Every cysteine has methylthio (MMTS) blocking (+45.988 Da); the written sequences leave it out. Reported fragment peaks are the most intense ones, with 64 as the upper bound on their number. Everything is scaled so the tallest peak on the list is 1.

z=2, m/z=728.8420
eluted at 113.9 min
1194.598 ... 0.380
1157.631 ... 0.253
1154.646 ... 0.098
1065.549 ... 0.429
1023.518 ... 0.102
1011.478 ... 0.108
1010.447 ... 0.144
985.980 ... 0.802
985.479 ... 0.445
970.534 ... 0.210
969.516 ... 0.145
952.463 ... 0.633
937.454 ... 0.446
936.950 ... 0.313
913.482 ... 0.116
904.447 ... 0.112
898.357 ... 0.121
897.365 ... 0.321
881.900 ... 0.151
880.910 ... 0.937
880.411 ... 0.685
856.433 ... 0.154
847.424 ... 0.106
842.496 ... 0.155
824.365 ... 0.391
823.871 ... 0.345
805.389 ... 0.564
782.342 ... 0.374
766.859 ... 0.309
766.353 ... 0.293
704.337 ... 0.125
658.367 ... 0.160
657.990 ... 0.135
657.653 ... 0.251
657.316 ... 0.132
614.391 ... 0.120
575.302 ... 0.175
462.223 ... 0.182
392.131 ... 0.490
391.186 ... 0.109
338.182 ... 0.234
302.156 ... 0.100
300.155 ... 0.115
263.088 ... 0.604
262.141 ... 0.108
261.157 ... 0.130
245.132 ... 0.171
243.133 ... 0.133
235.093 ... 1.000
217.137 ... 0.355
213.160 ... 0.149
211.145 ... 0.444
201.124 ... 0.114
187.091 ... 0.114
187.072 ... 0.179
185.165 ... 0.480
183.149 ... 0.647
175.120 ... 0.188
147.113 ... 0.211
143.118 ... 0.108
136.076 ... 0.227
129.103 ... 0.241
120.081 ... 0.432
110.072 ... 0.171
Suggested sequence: CLELFTELAEDK
Posterior probability: 99%
Other possibilities: none found
Monoisotopic mass: 1455.6626 Da
Precursor mass error: +4.7 ppm
Intensity explained: 31%
Stretches of unproven order: C1-L2
Annotation:
- y1, 147.113
- y2, 262.141
- y3, 391.186
- y4, 462.223
- y5, 575.302
- y6, 704.337
- y7, 805.389
- y8, 952.463
- y9, 1065.549
- y10, 1194.598
- b2, 263.088
- b3, 392.131
- y1-18, 129.103
- a2, 235.093
- imm(F), 120.081

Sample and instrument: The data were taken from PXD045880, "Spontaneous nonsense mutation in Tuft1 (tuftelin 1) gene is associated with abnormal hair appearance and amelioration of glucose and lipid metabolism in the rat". The sample was obtained from Rattus norvegicus. Cleaved with trypsin. Measured on Orbitrap Exploris 480 (HCD).